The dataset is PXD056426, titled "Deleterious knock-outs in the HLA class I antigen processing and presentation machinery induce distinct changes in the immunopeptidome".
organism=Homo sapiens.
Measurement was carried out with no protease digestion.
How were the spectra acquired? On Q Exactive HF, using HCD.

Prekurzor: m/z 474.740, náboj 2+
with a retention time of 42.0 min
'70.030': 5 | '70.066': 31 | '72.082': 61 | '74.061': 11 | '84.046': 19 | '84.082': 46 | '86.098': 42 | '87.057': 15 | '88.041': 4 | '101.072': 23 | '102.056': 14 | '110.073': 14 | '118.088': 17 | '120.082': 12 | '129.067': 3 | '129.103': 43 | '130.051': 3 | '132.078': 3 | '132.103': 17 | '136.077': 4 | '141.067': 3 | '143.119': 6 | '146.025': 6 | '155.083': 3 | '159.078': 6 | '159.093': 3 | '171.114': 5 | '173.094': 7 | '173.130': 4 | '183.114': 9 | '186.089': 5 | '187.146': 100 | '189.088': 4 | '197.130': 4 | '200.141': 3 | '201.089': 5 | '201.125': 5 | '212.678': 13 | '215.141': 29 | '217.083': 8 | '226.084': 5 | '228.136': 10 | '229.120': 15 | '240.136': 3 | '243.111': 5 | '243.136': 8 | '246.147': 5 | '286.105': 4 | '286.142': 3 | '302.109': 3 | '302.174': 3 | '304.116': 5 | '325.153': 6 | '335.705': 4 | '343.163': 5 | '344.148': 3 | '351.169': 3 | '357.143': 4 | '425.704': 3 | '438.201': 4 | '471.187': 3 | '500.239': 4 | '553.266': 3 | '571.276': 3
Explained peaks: 72.082 = immonium V | 74.061 = a1 | 84.046 = immonium E-H2O | 86.098 = immonium L/I | 87.057 = immonium N | 101.072 = immonium Q | 102.056 = immonium E | 118.088 = y1 | 141.067 = internal-SA-H2O | 159.078 = internal-SA | 173.130 = internal-LS-CO | 183.114 = internal-LS-H2O | 186.089 = internal-AN | 187.146 = a2 | 189.088 = internal-SE-CO | 197.130 = b2-H2O | 201.125 = internal-LS | 215.141 = b2 | 217.083 = internal-SE | 228.136 = y2-H2O | 229.120 = y2-NH3 | 243.111 = internal-NQ | 246.147 = y2 | 286.105 = internal-SES-H2O | 302.174 = b3 | 304.116 = internal-SES | 343.163 = y3-NH3 | 500.239 = b5-H2O | 571.276 = b6-H2O
Sequence: TLSESANQV (highly likely); else TLSSGQEQV (less likely)
Chemical formula: C38H65N11O17
Calculated mass: 947.4560 Da
Matched intensity: 60%
Bond coverage: 4 of 8
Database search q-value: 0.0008
Source protein: Ribosomal protein S6 kinase beta-1 (RPS6KB1, P23443)
Protein positions: 399-407
Organism: Homo sapiens
Neutral mass: 947.465 Da
Order not shown by the fragments: T1-L2, E4-N7